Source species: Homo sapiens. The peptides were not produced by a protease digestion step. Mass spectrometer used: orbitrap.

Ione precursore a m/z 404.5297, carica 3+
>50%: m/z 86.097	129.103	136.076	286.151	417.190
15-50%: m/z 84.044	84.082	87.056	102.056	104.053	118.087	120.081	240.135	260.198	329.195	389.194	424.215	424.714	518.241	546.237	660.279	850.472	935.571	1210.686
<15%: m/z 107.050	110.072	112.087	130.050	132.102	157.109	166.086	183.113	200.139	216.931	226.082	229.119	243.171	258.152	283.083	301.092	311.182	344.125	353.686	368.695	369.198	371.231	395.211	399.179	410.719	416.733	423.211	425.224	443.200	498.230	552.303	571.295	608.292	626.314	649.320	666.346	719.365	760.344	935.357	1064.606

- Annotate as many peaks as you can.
  - immonium E-H2O, 84.044
- immonium K-NH3, 84.082
- immonium L/I, 86.097
- immonium N, 87.056
- immonium E, 102.056
- immonium M, 104.053
- immonium R-NH3, 112.087
- y1, 132.102
- immonium Y, 136.076
- y2-NH3, 243.171
- y2, 260.198
- b2, 286.151
- y3-H2O, 371.231
- a3, 389.194
- b3-H2O, 399.179
- b3, 417.190
- a4, 518.241
- b4, 546.237
- y4, 552.303
- y5-NH3, 649.320
- b5, 660.279
- y5, 666.346
- b7-NH3, 935.357

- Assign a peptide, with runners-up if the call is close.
  REMENYEKI
P(correct): 99%
Could also be: -

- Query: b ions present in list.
  b2, b3, b4 and b5.

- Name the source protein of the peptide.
  THO complex subunit 7 (THOC7, Q6I9Y2), residues 76 to 84.

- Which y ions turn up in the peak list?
  y1, y2, y4 and y5.

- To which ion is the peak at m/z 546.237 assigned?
  The ion at m/z 546.237 is b4, corresponding to the first 4 residues (REME), charge 1+.